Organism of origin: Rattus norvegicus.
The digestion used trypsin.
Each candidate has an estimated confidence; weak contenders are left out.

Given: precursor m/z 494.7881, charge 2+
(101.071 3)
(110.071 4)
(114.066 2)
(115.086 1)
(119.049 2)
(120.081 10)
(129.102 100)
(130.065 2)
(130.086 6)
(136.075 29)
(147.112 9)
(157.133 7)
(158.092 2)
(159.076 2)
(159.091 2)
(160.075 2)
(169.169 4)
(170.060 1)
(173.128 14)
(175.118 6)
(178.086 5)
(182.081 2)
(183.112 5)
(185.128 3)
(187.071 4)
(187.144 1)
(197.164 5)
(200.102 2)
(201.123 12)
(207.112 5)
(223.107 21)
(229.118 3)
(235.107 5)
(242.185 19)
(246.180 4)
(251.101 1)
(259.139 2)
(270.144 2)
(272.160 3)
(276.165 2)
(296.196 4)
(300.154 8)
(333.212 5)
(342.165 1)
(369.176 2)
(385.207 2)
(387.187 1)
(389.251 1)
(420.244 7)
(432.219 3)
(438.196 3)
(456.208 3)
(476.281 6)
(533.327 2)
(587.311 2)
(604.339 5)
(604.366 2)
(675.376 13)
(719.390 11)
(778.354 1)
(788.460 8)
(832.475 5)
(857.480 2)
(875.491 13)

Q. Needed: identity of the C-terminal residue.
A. K, that is, lysine.

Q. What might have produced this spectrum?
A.
- [Carbamidomethyl]-VLDALSSVK [90%]

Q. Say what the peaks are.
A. {"a1": 129.102, "y1-NH3": 130.086, "y1": 147.112, "internal AL-CO": 157.133, "internal DA-CO": 159.076, "internal AL": 185.128, "internal DA": 187.071, "internal LD": 229.118, "a2": 242.185, "y2": 246.180, "internal ALS": 272.160, "internal LDA": 300.154, "y3": 333.212, "b3": 385.207, "internal DALS": 387.187, "y4": 420.244, "y5": 533.327, "y6": 604.366, "y7": 719.390, "y8": 832.475}
Apparently also in the isolation window: ISLAQSLTR, 2+, precursor 494.79. Ions: y1 175.118, b2 201.123, y2 276.165, y3 389.251, y4 476.281, y5 604.339, y6 675.376, y7 788.460, y8 875.491